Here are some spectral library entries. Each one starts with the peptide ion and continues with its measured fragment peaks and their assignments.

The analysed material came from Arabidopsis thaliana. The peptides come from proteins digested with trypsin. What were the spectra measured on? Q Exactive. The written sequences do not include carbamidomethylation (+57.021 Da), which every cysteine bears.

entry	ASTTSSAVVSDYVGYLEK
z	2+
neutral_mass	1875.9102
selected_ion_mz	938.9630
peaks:
m/z:389.220, I:919
m/z:394.175, I:655
m/z:412.183, I:622
m/z:430.181, I:547
m/z:444.260, I:497
m/z:465.195, I:500, label:internal VSDY
m/z:481.192, I:493
m/z:499.234, I:594
m/z:522.221, I:352
m/z:529.251, I:380
m/z:552.307, I:835, label:y4
m/z:570.251, I:989
m/z:588.254, I:469, label:b7-H2O
m/z:609.330, I:3230, label:y5
m/z:616.299, I:375
m/z:669.331, I:511
m/z:687.328, I:390, label:b8-H2O
m/z:708.390, I:611, label:y6
m/z:871.443, I:1212, label:y7
m/z:897.439, I:551
m/z:986.482, I:1496, label:y8
m/z:1073.512, I:7328, label:y9
m/z:1172.585, I:9999, label:y10
m/z:1259.510, I:2246
m/z:1271.653, I:7250, label:y11
m/z:1342.697, I:4826, label:y12
m/z:1429.698, I:6806, label:y13
m/z:1516.752, I:4553, label:y14
Confidence in the match: 0.99

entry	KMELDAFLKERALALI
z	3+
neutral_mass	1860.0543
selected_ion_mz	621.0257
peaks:
m/z:489.204, I:675, label:internal MELD
m/z:506.622, I:485
m/z:514.147, I:608
m/z:530.634, I:606
m/z:539.631, I:1620
m/z:568.326, I:1024
m/z:576.275, I:538
m/z:617.295, I:1855, label:b5
m/z:669.408, I:1069
m/z:688.338, I:1294, label:b6
m/z:695.883, I:536
m/z:716.888, I:1377, label:b12++
m/z:730.409, I:859
m/z:736.947, I:716, label:y13++
m/z:745.408, I:587
m/z:759.433, I:695
m/z:764.910, I:1263, label:b13-NH3++
m/z:773.428, I:1954, label:b13++
m/z:782.484, I:2311
m/z:785.484, I:1473, label:y7
m/z:794.944, I:1960
m/z:800.448, I:2337, label:b14-NH3++
m/z:801.962, I:710
m/z:808.943, I:9999, label:b14++
m/z:835.396, I:1799, label:b7
m/z:851.485, I:2074
m/z:865.487, I:4711, label:b15++
m/z:866.978, I:841, label:y15++
m/z:867.491, I:1733
m/z:913.591, I:4099, label:y8
m/z:929.554, I:904
m/z:1026.663, I:1941, label:y9
m/z:1228.694, I:2301
Confidence in the match: 0.99